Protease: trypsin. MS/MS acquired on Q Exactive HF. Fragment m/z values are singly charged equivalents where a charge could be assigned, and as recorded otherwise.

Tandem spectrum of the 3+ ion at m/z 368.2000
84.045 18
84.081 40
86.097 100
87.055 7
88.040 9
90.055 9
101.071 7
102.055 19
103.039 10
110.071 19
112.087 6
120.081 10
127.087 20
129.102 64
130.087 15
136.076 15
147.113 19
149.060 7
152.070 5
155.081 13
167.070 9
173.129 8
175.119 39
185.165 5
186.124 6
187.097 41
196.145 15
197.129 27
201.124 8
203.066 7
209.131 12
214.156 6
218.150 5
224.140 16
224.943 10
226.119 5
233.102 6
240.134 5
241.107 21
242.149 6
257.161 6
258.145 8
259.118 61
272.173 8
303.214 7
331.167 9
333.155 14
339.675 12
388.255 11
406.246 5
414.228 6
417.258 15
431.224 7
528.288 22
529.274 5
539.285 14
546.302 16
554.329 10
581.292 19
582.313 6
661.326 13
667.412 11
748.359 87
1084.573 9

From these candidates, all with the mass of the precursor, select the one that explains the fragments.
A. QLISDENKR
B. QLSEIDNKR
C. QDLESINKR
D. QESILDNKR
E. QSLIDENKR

Best fit: A
Series b and y, matched ions: 10 for A, 6 for B, 4 for C, 4 for D and 7 for E.

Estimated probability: 99%
Peaks accounted for:
86.097: L/I immonium
748.359: y6
84.081: K-17 immonium
175.119: y1
528.288: y4-18
102.055: E immonium
84.045: E-18 immonium
546.302: y4
224.140: b2-18
417.258: y3
539.285: b5-18
661.326: y5
209.131: y3^2
88.040: D immonium
331.167: y5^2
101.071: a1
431.224: y7^2
303.214: y2
87.055: N immonium
112.087: R-17 immonium
214.156: a2
242.149: b2
529.274: y4-17